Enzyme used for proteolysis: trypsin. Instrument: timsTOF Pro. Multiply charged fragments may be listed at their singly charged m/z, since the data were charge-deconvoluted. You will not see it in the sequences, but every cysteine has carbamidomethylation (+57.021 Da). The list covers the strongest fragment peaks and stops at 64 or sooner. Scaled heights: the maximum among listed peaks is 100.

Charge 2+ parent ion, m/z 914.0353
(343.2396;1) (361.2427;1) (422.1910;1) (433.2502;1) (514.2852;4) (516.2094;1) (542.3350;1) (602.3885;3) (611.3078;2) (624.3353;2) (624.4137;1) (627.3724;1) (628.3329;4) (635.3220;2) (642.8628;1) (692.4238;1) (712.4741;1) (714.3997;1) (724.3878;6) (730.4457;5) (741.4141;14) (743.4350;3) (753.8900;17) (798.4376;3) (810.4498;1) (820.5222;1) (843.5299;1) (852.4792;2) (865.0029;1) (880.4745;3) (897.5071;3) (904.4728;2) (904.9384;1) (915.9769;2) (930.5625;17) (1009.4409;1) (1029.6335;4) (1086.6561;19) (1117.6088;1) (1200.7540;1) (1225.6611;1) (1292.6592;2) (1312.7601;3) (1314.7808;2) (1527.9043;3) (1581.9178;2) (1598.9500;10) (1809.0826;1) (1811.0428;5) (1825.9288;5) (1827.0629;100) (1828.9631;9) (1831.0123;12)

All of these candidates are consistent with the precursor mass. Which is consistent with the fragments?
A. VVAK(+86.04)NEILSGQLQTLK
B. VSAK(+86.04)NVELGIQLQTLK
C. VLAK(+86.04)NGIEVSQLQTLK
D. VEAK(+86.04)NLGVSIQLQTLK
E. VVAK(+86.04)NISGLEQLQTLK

Chosen: D (VEAK(+86.04)NLGVSIQLQTLK). Ion matches (b and y): 4 for A, 5 for B, 4 for C, 15 for D and 4 for E.

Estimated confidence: probable
Ion assignments: y3-H2O at 343.24, y3 at 361.24, b4 at 514.29, y5 at 602.39, b5-NH3 at 611.31, b5 at 628.33, b6-NH3 at 724.39, y6 at 730.45, b6 at 741.41, b7 at 798.44, y7 at 843.53, b8-NH3 at 880.47, b8 at 897.51, y8 at 930.56, y9 at 1029.63, y10 at 1086.66, b11 at 1225.66, y13 at 1527.90, y14-NH3 at 1581.92, y14 at 1598.95, parent at 1827.06